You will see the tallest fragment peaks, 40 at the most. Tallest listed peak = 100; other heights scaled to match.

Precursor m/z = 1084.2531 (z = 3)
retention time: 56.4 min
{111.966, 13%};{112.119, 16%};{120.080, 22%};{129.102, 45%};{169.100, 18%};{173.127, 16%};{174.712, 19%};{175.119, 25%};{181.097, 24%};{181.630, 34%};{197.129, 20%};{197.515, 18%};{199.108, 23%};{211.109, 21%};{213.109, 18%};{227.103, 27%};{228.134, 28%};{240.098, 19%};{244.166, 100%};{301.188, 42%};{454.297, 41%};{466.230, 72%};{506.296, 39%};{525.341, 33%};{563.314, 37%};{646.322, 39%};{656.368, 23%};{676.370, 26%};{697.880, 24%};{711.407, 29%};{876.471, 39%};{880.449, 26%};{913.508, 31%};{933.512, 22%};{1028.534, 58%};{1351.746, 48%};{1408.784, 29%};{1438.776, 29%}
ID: no confident match

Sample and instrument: Species of origin: Mus musculus. Sample conditions: material: keratinocytes; genotype: Cre-inducible TurboID-MAP3K1 transgenic. Enzyme used for proteolysis: trypsin. Fragmentation: HCD; instrument: Orbitrap Eclipse.